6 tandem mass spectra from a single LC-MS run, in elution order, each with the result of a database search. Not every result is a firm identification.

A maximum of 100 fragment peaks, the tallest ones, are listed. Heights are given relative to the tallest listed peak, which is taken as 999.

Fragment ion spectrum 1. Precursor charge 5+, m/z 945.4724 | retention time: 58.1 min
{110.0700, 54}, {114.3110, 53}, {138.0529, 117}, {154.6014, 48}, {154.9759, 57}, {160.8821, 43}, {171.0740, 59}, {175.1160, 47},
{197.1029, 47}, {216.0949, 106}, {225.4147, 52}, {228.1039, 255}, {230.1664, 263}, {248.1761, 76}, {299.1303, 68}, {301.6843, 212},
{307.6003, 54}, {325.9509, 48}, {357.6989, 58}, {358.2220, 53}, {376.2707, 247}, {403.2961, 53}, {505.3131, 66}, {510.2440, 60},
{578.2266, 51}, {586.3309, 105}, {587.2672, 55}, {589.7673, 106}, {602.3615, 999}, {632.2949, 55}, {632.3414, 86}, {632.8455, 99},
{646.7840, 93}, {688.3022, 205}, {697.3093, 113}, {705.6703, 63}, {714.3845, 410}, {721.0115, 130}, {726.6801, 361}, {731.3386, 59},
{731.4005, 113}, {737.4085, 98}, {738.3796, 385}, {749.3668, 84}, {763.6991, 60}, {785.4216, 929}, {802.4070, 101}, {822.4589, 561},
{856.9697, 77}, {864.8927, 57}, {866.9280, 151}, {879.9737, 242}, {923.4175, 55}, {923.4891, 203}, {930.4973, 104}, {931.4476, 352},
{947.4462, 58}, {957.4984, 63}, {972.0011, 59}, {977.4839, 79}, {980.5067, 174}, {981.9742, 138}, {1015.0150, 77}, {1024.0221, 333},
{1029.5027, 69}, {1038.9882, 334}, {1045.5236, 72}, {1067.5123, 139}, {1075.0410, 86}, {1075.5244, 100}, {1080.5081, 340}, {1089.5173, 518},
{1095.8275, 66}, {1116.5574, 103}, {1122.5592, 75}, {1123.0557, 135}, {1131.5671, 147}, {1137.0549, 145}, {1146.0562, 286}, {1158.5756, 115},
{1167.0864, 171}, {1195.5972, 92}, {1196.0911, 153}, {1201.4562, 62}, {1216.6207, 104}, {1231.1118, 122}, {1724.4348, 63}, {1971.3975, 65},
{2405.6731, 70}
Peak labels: 376.2707 [y1] | 505.3131 [y2] | 602.3615 [y3] | 301.6843 [y3²⁺] | 731.4005 [y4] | 930.4973 [y6] | 1045.5236 [y7] | 1116.5574 [y8] | 737.4085 [y9²⁺] | 822.4589 [y11²⁺] | 879.9737 [y12²⁺] | 923.4891 [y13²⁺] | 980.5067 [y14²⁺] | 1024.0221 [y15²⁺] | 1131.5671 [y17²⁺] | 1167.0864 [y18²⁺] | 1216.6207 [y19²⁺] | 358.2220 [b2] | 586.3309 [b4] | 714.3845 [b6] | 785.4216 [b7] | 632.3414 [b12²⁺] | 738.3796 [b14²⁺] | 802.4070 [b15²⁺] | 866.9280 [b16²⁺] | 931.4476 [b17²⁺] | 981.9742 [b18²⁺] | 1038.9882 [b19²⁺] | 1089.5173 [b20²⁺] | 1146.0562 [b21²⁺] | 1195.5972 [b22²⁺] | 1231.1118 [b23²⁺] | 972.0011 [y14-NH3²⁺] | 1015.0150 [y15-H2O²⁺] | 1122.5592 [y17-H2O²⁺] | 1123.0557 [y17-NH3²⁺] | 1158.5756 [y18-NH3²⁺] | 1080.5081 [b20-H2O²⁺] | 1137.0549 [b21-H2O²⁺] | 216.0949 [int. TN] | 230.1664 [tag ion] | 632.8455 [b12²⁺+i] | 1196.0911 [b22²⁺+i]
Suggested sequence: (tmt)-AGVEAGAPPGRAPDQEETNTLVANTSNSN(deam)GLK(tmt)ADQAEPEK(tmt) via the M+1 peak
Chance of being right: 90%
Mods: a TMT 6/10/11-plex tag on the N-terminus, deamidation on N29, a TMT 6/10/11-plex tag on K32 and a TMT 6/10/11-plex tag on K40
Calculated monoisotopic mass: 4721.3989 Da
Observed mass: 4722.326 Da (M+1 peak)

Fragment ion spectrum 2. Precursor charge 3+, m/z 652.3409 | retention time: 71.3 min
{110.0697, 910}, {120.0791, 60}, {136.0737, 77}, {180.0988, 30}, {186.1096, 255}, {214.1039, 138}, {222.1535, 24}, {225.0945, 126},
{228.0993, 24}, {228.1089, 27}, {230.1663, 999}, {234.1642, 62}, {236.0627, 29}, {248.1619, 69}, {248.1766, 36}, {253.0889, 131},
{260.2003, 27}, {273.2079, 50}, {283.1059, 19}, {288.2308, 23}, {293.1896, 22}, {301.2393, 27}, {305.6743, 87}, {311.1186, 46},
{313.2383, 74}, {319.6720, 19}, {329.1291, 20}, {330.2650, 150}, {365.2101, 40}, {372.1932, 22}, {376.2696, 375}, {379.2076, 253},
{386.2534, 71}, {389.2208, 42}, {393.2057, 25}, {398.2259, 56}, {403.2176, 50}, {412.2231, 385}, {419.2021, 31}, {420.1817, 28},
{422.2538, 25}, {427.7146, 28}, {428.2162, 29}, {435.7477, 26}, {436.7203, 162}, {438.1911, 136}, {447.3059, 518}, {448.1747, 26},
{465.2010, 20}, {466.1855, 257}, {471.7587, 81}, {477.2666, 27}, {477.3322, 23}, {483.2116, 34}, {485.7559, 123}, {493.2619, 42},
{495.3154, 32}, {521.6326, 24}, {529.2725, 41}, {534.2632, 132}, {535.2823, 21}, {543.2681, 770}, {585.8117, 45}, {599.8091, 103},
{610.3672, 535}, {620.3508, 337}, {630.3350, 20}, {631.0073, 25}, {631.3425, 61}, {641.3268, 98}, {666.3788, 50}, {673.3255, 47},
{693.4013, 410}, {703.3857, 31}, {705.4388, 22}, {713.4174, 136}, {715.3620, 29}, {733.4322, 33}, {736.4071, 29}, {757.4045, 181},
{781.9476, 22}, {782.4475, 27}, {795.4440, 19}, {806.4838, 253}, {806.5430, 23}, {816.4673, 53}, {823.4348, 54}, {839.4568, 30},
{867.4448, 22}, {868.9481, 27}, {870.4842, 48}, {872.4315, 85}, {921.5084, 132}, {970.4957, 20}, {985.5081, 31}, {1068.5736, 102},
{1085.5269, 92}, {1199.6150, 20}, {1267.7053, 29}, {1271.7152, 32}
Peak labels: 376.2696 [y1] | 447.3059 [y2] | 610.3672 [y3] | 757.4045 [y4] | 379.2076 [y4²⁺] | 870.4842 [y5] | 435.7477 [y5²⁺] | 985.5081 [y6] | 493.2619 [y6²⁺] | 823.4348 [b4] | 412.2231 [b4²⁺] | 970.4957 [b5] | 485.7559 [b5²⁺] | 1085.5269 [b6] | 543.2681 [b6²⁺] | 599.8091 [b7²⁺] | 673.3255 [b8²⁺] | 693.4013 [y4-CH4SO] | 806.4838 [y5-CH4SO] | 921.5084 [y6-CH4SO] | 1068.5736 [y7-CH4SO] | 403.2176 [b4-H2O²⁺] | 534.2632 [b6-H2O²⁺] | 795.4440 [a4] | 631.0073 [precursor-CH4SO³⁺] | 225.0945 [int. DH-CO] | 253.0889 [int. DH] | 110.0697 [immonium H] | 120.0791 [immonium F] | 136.0737 [immonium Y] | 230.1663 [tag ion]
Suggested sequence: (tmt)-LDHK(succ)FDLM(ox)YAK(tmt)
Chance of being right: 85%
Mods: a TMT 6/10/11-plex tag on the N-terminus, succinylation on K4, oxidation on M8 and a TMT 6/10/11-plex tag on K11
Calculated monoisotopic mass: 1954.0276 Da
Observed mass: 1954.001 Da

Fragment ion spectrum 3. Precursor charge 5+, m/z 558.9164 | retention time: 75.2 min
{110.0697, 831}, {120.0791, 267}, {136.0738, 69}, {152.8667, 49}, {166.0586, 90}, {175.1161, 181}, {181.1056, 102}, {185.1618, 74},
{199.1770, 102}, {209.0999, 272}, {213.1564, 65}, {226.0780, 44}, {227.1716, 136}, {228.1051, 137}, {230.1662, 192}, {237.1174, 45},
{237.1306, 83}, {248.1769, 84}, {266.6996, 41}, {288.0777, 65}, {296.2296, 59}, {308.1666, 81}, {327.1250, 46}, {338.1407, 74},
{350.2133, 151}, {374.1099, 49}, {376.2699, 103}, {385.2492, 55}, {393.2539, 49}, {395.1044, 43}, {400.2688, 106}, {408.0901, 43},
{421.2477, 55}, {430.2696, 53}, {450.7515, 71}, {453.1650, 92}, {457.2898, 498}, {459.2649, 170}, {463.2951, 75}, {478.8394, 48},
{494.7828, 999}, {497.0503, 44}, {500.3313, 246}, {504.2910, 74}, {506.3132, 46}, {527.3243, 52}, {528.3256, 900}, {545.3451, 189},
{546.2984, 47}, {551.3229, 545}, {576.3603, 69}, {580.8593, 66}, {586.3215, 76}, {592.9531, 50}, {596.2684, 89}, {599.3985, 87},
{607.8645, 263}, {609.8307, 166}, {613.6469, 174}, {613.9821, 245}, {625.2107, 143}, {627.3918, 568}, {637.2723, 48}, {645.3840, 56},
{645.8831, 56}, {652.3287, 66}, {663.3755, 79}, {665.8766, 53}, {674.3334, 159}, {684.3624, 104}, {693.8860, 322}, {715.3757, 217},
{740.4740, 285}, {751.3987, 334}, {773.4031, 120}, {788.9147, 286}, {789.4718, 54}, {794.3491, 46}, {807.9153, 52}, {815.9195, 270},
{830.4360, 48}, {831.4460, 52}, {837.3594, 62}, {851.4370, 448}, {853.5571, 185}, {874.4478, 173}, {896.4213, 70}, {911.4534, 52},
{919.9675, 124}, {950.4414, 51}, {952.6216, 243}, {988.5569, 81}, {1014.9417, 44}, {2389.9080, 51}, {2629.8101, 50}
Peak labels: 175.1161 [y1] | 789.4718 [y4] | 459.2649 [y5²⁺] | 988.5569 [y6] | 494.7828 [y6²⁺] | 551.3229 [y7²⁺] | 607.8645 [y8²⁺] | 693.8860 [y10²⁺] | 751.3987 [y11²⁺] | 815.9195 [y12²⁺] | 851.4370 [y13²⁺] | 919.9675 [y14²⁺] | 613.6469 [y14³⁺] | 684.3624 [y16³⁺] | 400.2688 [b2] | 457.2898 [b3] | 528.3256 [b4] | 627.3918 [b5] | 740.4740 [b6] | 853.5571 [b7] | 952.6216 [b8] | 545.3451 [b9²⁺] | 580.8593 [b10²⁺] | 645.3840 [b11²⁺] | 788.9147 [b14²⁺] | 450.7515 [y5-NH3²⁺] | 911.4534 [y14-NH3²⁺] | 500.3313 [a4] | 599.3985 [a5] | 181.1056 [int. HA-CO] | 185.1618 [int. VI-CO] | 199.1770 [int. IL-CO] | 209.0999 [int. HA] | 213.1564 [int. VI] | 227.1716 [int. IL] | 237.1306 [int. VH] | 288.0777 [int. N(deam)GD] | 308.1666 [int. VHA] | 338.1407 [int. HAE] | 350.2133 [int. LVH] | 421.2477 [int. LVHA] | 453.1650 [int. HAEN(deam)] | 463.2951 [int. ILVH] | 110.0697 [immonium H] | 230.1662 [tag ion] | 613.9821 [y14³⁺+i] | 645.8831 [b11²⁺+i]
Suggested sequence: (tmt)-GLGAVILVHAEN(deam)GDLIAQEQK(tmt)R
Chance of being right: 99%
Mods: a TMT 6/10/11-plex tag on the N-terminus, deamidation on N12 and a TMT 6/10/11-plex tag on K21
Calculated monoisotopic mass: 2789.5805 Da
Observed mass: 2789.546 Da

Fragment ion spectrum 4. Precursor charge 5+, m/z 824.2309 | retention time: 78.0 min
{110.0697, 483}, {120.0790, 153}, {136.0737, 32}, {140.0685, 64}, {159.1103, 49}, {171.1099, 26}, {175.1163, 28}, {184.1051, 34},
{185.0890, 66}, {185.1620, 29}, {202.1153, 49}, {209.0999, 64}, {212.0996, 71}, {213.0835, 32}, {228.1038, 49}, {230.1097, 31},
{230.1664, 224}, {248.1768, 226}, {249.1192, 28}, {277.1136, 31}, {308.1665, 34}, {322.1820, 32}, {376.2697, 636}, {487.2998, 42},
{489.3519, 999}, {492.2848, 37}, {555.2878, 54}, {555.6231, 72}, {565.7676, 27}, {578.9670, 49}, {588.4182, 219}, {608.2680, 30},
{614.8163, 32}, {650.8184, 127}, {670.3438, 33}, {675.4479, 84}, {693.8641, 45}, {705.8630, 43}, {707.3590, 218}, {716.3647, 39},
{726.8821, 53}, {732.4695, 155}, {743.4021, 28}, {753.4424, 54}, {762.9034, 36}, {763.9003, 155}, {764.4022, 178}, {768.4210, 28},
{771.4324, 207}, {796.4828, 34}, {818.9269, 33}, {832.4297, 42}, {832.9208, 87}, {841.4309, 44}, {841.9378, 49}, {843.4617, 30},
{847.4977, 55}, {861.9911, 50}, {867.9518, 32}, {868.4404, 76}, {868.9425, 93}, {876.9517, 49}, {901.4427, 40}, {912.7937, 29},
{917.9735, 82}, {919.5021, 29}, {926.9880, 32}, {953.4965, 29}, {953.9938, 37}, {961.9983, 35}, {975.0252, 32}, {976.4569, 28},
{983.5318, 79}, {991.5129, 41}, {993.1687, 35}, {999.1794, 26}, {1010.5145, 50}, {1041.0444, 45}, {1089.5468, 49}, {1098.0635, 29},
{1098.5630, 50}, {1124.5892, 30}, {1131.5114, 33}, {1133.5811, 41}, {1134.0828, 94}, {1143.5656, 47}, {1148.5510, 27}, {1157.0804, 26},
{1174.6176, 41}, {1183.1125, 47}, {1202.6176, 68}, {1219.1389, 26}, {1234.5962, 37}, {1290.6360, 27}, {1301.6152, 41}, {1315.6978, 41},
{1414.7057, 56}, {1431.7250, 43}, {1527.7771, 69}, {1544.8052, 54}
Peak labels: 376.2697 [y1] | 489.3519 [y2] | 588.4182 [y3] | 675.4479 [y4] | 732.4695 [y5] | 847.4977 [y6] | 861.9911 [y11²⁺] | 919.5021 [y12²⁺] | 983.5318 [y13²⁺] | 1041.0444 [y14²⁺] | 1098.0635 [y15²⁺] | 1133.5811 [y16²⁺] | 1183.1125 [y17²⁺] | 1431.7250 [b12] | 1544.8052 [b13] | 841.4309 [b14²⁺] | 876.9517 [b15²⁺] | 961.9983 [b17²⁺] | 975.0252 [y13-NH3²⁺] | 1089.5468 [y15-NH3²⁺] | 1131.5114 [b9-NH3] | 1301.6152 [b11-NH3] | 1414.7057 [b12-NH3] | 1527.7771 [b13-NH3] | 832.4297 [b14-H2O²⁺] | 832.9208 [b14-NH3²⁺] | 867.9518 [b15-H2O²⁺] | 868.4404 [b15-NH3²⁺] | 917.9735 [b16-NH3²⁺] | 953.4965 [b17-NH3²⁺] | 1010.5145 [b18-NH3²⁺] | 171.1099 [int. IG] | 209.0999 [int. HA] | 249.1192 [int. EF-CO] | 277.1136 [int. EF] | 308.1665 [int. HAV] | 322.1820 [int. IHA] | 716.3647 [int. N(deam)QDK(tmt)] | 110.0697 [immonium H] | 120.0790 [immonium F] | 230.1664 [tag ion] | 841.9378 [b14²⁺+i] | 868.9425 [b15-NH3²⁺+i] | 953.9938 [b17-NH3²⁺+i] | 1098.5630 [y15²⁺+i] | 1134.0828 [y16²⁺+i]
Suggested sequence: (tmt)-QTIGNSC(cam)GTIGLIHAVANN(deam)QDK(tmt)LEFEDGSVLK(tmt)
Chance of being right: 85%
Lower-ranked matches: (tmt)-QTIGNSC(cam)GTIGLIHAVAN(deam)NQDK(tmt)LEFEDGSVLK(tmt) 10%
Same sequence; the site is what is uncertain.
Mods: a TMT 6/10/11-plex tag on the N-terminus, carbamidomethylation on C7, deamidation on N19, a TMT 6/10/11-plex tag on K22 and a TMT 6/10/11-plex tag on K32
Calculated monoisotopic mass: 4116.1770 Da
Observed mass: 4116.118 Da

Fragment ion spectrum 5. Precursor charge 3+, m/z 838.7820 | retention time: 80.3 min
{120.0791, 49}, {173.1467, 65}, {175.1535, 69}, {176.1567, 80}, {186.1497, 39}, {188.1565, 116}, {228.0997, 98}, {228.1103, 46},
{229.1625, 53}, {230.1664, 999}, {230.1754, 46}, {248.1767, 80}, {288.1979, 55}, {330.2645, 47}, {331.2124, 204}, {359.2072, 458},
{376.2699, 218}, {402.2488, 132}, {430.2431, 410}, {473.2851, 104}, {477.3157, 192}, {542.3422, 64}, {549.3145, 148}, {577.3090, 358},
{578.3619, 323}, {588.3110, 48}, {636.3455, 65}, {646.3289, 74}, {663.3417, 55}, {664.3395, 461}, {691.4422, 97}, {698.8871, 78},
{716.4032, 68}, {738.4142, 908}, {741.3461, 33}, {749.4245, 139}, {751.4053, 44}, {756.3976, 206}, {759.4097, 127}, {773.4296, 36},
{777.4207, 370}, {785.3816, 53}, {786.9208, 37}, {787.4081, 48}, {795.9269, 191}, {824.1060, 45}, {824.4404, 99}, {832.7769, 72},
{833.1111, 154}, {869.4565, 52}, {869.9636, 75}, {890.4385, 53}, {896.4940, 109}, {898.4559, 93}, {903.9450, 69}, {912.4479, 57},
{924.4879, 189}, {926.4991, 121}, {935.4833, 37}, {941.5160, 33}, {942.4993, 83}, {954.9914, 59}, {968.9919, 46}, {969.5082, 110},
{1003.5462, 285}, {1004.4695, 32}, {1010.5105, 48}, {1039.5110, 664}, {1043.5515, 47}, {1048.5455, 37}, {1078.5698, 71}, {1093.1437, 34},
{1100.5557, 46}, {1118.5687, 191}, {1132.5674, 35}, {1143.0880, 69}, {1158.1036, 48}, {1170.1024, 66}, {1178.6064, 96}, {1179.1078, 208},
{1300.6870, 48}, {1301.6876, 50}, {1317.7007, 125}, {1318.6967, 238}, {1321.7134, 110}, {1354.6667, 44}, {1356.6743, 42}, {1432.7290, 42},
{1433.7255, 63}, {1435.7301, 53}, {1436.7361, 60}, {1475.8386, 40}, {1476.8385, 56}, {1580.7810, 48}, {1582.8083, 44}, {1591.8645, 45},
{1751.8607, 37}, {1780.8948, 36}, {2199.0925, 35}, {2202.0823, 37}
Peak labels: 376.2699 [y1] | 477.3157 [y2] | 578.3619 [y3] | 691.4422 [y4] | 1003.5462 [y8] | 1118.5687 [y9] | 738.4142 [y10²⁺] | 795.9269 [y11²⁺] | 869.4565 [y12²⁺] | 969.5082 [y14²⁺] | 1078.5698 [y16²⁺] | 359.2072 [b1] | 430.2431 [b2] | 577.3090 [b3] | 664.3395 [b4] | 777.4207 [b5] | 924.4879 [b6] | 1039.5110 [b7] | 698.8871 [b8²⁺] | 756.3976 [b9²⁺] | 912.4479 [b13²⁺] | 968.9919 [b14²⁺] | 1100.5557 [y9-H2O] | 786.9208 [y11-H2O²⁺] | 787.4081 [y11-NH3²⁺] | 646.3289 [b4-H2O] | 759.4097 [b5-H2O] | 903.9450 [b13-NH3²⁺] | 1010.5105 [b15-H2O²⁺] | 331.2124 [a1] | 402.2488 [a2] | 549.3145 [a3] | 636.3455 [a4] | 749.4245 [a5] | 896.4940 [a6] | 832.7769 [precursor-H2O³⁺] | 833.1111 [precursor-NH3³⁺] | 473.2851 [int. DK(tmt)] | 588.3110 [int. DK(tmt)D] | 120.0791 [immonium F] | 230.1664 [tag ion] | 869.9636 [y12²⁺+i]
Suggested sequence: (tmt)-EAFSLFDK(tmt)DGDGT(-h2o)ITTK(tmt)
Chance of being right: 55%
Lower-ranked matches: (tmt)-EAFSLFDK(tmt)DGD(-h2o)GTITTK(tmt) 30%
Same sequence; the site is what is uncertain.
Observed mass: 2513.324 Da

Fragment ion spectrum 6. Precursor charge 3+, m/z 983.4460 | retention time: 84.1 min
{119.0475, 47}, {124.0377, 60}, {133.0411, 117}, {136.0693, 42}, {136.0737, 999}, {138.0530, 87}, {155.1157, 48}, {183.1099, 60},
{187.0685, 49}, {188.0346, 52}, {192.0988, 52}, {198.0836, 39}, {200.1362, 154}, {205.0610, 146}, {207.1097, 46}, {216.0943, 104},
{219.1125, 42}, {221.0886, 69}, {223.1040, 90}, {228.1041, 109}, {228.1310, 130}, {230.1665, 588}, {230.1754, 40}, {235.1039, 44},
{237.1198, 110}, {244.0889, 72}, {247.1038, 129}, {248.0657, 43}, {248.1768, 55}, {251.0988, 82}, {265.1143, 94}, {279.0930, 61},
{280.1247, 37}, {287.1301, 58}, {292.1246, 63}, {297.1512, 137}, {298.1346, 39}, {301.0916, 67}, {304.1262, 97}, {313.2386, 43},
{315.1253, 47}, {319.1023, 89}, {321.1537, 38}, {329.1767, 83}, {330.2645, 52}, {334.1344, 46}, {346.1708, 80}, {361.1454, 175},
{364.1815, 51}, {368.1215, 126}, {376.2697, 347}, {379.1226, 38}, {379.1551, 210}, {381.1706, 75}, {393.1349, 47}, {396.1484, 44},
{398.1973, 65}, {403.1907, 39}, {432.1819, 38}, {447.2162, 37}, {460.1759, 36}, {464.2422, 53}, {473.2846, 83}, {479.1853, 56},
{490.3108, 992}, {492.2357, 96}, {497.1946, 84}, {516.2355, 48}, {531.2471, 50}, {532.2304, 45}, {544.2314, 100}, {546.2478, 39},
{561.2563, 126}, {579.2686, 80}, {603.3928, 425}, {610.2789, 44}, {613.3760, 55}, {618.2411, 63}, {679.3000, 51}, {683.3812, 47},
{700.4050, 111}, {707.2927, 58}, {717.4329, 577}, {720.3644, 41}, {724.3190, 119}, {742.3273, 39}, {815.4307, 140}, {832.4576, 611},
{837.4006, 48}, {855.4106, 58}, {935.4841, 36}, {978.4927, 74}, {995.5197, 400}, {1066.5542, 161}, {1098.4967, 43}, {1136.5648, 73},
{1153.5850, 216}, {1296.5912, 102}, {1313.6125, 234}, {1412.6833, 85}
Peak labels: 376.2697 [y1] | 490.3108 [y2] | 603.3928 [y3] | 717.4329 [y4] | 832.4576 [y5] | 995.5197 [y6] | 1066.5542 [y7] | 1153.5850 [y8] | 1313.6125 [y9] | 1412.6833 [y10] | 265.1143 [b2] | 379.1551 [b3] | 492.2357 [b4] | 579.2686 [b5] | 742.3273 [b6] | 855.4106 [b7] | 1098.4967 [b10] | 473.2846 [y2-NH3] | 700.4050 [y4-NH3] | 815.4307 [y5-NH3] | 978.4927 [y6-NH3] | 1136.5648 [y8-NH3] | 1296.5912 [y9-NH3] | 247.1038 [b2-H2O] | 361.1454 [b3-H2O] | 561.2563 [b5-H2O] | 724.3190 [b6-H2O] | 837.4006 [b7-H2O] | 237.1198 [a2] | 464.2422 [a4] | 187.0685 [int. GE] | 198.0836 [int. TN-H2O] | 200.1362 [int. NL-CO] | 205.0610 [int. GM(ox)] | 207.1097 [int. AY-CO] | 216.0943 [int. TN] | 221.0886 [int. YG] | 223.1040 [int. SY-CO] | 228.1310 [int. NL] | 235.1039 [int. AY] | 244.0889 [int. GEG] | 248.0657 [int. C(cam)S] | 251.0988 [int. SY] | 279.0930 [int. YD] | 292.1246 [int. GAY] | 301.0916 [int. C(cam)SA-H2O] | 304.1262 [int. GM(ox)V] | 315.1253 [int. GEGA] | 319.1023 [int. C(cam)SA] | 329.1767 [int. TNL] | 346.1708 [int. LSY-H2O] | 364.1815 [int. LSY] | 368.1215 [int. YGM(ox)] | 393.1349 [int. YDN] | 133.0411 [immonium C(cam)] | 136.0737 [immonium Y] | 230.1665 [tag ion]
Suggested sequence: YTNLSYIGEGAYGM(ox)VC(cam)SAYDNLNK(tmt)
Chance of being right: 99%
Mods: oxidation on M14, carbamidomethylation on C16 and a TMT 6/10/11-plex tag on K24
Calculated monoisotopic mass: 2947.3571 Da
Observed mass: 2947.316 Da

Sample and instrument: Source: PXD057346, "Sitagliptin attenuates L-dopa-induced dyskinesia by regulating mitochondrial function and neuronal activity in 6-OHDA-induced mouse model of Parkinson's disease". In terms of species, the sample is from Mus musculus. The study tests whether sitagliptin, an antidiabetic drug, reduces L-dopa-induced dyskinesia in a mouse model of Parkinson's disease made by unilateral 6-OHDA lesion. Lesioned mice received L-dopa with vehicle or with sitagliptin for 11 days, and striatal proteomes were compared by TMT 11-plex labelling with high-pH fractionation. Proteins were subjected to digestion with trypsin. Fragment spectra were generated by HCD and measured on Orbitrap Exploris 240.